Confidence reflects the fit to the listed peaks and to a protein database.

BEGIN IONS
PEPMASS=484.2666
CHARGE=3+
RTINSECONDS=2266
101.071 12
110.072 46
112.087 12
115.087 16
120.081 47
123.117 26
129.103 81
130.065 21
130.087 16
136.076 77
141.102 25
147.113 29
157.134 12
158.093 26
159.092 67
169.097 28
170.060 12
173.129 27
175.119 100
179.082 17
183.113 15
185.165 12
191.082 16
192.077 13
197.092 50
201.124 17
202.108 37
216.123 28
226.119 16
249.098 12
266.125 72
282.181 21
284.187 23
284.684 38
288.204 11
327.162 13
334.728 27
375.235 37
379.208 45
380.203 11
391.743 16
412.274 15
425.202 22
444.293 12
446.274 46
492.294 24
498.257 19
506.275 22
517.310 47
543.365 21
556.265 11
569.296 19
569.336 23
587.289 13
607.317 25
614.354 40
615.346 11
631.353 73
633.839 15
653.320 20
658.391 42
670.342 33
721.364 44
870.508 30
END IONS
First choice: [Carbamidomethyl]-AHLLDNVNAASLR [tentative]; or AH[Carbamidomethyl]LLDNVNAASLR [doubtful]
Positional isomers that this scan does not fully resolve.
Precursor neutral mass: 1449.778 Da
Identified fragments for the first candidate: 175.119 -> y1; 288.204 -> y2; 375.235 -> y3; 446.274 -> y4; 517.310 -> y5; 631.353 -> y6; 266.125 -> b2; 379.208 -> b3; 492.294 -> b4; 607.317 -> b5; 721.364 -> b6; 158.093 -> y1-NH3; 101.071 -> a1; 110.072 -> imm H; 112.087 -> imm R-NH3

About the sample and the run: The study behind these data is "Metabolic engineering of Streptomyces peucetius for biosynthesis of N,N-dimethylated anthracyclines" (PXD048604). Sample origin: Streptomyces peucetius subsp. caesius. The proteins underwent trypsin digestion. The instrument was Q Exactive HF, and the fragmentation method was HCD.